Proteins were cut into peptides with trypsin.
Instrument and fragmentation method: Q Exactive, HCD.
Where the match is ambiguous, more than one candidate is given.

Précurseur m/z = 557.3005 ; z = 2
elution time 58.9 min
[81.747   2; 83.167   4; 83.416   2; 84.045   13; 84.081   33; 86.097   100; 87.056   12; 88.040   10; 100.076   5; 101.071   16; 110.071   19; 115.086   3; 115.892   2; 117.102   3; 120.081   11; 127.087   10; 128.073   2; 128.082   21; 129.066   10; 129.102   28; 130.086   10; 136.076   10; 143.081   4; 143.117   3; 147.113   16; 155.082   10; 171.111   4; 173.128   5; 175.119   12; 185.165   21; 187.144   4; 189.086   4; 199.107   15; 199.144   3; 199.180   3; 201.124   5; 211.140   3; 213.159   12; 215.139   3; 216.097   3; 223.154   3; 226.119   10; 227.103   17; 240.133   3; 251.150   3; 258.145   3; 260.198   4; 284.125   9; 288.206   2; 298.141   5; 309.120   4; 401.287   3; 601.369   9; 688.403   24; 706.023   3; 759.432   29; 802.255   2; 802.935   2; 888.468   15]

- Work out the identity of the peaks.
  175.119 -> y1, 288.206 -> y2, 401.287 -> y3, 601.369 -> y5, 688.403 -> y6, 759.432 -> y7, 888.468 -> y8, 129.066 -> b2, 226.119 -> b3, 101.071 -> a2, 284.125 -> int GPE, 298.141 -> int PEA, 84.045 -> imm(E-H2O), 86.097 -> imm(L/I)

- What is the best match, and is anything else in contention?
  AGPEASAELLR
ID confidence: secure, 99%

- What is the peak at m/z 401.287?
  Ion: y3. m/z: 401.287. Corresponds to the last 3 residues (LLR), charge 1+.

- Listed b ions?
  b2 and b3.